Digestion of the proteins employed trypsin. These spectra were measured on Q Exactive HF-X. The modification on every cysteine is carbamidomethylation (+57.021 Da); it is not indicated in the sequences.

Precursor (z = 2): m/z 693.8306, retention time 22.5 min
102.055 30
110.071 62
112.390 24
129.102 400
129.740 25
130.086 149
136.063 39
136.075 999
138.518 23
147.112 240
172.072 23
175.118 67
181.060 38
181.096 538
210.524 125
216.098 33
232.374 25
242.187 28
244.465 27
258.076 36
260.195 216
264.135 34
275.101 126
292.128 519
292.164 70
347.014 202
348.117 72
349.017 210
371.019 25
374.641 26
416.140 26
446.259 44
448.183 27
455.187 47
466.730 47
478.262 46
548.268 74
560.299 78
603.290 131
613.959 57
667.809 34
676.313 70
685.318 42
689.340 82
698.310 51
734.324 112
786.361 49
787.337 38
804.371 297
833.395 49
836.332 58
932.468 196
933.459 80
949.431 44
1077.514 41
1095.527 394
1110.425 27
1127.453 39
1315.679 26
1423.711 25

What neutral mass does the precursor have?
That works out to 1385.647 Da: (m/z − 1.00728) × 2.

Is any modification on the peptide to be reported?
No, none to report.

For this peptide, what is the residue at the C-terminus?
Lysine (K).

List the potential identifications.
YQYKDENGELK (0.99)

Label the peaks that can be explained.
102.055	E immonium
129.102	y1-H2O+
130.086	y1-NH3+
136.075	Y immonium
147.112	y1+
172.072	internal NG
242.187	y2-H2O+
260.195	y2+
264.135	a2+
275.101	b2-NH3+
292.128	b2+
292.164	internal YK
416.140	internal DENG
446.259	y4+
455.187	b3+
466.730	y8++
548.268	y9++
560.299	y5+
603.290	y10-H2O++
685.318	precursor-NH3++
689.340	y6+
698.310	b5+
786.361	y7-H2O+
787.337	y7-NH3+
804.371	y7+
932.468	y8+
1077.514	y9-H2O+
1095.527	y9+
1110.425	b9-NH3+
1127.453	b9+

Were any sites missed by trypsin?
1, namely after K4.

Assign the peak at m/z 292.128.
The annotation at m/z 292.128 is b2+, which stands for the first 2 residues (YQ), charge 1+.

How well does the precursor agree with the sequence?
We calculate m/z 693.8304, so the error is +0.2 ppm.